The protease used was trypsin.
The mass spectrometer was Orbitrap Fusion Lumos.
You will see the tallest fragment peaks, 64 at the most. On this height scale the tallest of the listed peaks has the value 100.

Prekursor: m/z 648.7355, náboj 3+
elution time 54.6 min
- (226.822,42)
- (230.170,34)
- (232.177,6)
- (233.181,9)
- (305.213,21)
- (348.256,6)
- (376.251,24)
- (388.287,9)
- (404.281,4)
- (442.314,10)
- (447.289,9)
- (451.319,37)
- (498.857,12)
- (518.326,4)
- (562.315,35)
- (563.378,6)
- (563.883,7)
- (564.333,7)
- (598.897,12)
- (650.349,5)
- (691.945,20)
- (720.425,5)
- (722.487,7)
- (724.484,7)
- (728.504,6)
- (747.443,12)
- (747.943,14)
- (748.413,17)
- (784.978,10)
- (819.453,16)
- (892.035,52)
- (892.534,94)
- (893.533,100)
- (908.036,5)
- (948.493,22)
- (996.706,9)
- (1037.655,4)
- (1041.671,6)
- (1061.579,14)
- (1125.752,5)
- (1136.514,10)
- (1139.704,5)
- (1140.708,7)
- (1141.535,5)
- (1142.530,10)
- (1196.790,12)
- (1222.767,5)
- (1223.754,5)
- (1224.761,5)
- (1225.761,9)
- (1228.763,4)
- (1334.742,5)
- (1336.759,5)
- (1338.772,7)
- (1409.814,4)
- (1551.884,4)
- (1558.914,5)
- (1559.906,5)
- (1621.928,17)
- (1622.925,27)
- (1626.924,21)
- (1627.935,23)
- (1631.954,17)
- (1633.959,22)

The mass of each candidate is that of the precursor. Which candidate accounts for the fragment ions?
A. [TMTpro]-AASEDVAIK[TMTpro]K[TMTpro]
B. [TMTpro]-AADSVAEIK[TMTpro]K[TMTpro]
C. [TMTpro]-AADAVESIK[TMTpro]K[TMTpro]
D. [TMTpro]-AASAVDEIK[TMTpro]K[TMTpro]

Candidate B.

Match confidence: 0.99
Ions assigned:
305.213 → intact tag
348.256 → a1
376.251 → b1
442.314 → y2^2
447.289 → b2
451.319 → y1
498.857 → y3^2
562.315 → b3
563.378 → y4^2
563.883 → y4^2 13C
598.897 → y5^2
691.945 → y7^2
720.425 → a5
747.443 → b9^2
747.943 → b9^2 13C
748.413 → b5
784.978 → y9^2
819.453 → b6
948.493 → b7
996.706 → y3
1061.579 → b8
1125.752 → y4
1196.790 → y5